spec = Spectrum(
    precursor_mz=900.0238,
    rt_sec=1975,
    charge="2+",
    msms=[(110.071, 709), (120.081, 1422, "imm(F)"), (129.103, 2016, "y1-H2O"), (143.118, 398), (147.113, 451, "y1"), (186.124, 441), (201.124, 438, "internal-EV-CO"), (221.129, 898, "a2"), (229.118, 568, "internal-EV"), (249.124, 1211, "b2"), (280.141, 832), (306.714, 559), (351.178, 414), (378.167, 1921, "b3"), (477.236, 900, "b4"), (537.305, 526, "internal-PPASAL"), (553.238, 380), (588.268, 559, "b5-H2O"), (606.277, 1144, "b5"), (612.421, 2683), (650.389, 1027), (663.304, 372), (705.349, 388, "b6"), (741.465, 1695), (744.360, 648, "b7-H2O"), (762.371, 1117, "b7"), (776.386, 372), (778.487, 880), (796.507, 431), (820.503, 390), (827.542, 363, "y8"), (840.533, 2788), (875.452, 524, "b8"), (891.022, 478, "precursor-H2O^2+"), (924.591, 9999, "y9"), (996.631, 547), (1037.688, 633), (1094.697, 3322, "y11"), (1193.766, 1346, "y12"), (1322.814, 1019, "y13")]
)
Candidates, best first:
1) TFEVEVGIPPASALIKK	confident
Modifications: none
Precursor error: +5.0 ppm
Intensity explained: 67%
Bonds covered: 9 of 16
Protein: Large ribosomal subunit protein uL11 (rpl11, P62445)
Protein positions: 63-79
Organism: Methanococcus maripaludis
Measured neutral mass: 1798.033 Da
Order not fixed by the main ion series: T1-F2, P10-K16

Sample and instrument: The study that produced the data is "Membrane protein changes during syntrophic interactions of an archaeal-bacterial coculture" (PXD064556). Species in the dataset: Nitratidesulfovibrio vulgaris str. Hildenborough and Methanococcus maripaludis S2. Experimental condition: treatment: monoculture; material: whole cells; medium: CCMA medium, anaerobic, 37 °C; time: stationary phase. For digestion, trypsin was used. For these measurements the instrument was Orbitrap Exploris 480 and fragmentation was done by HCD.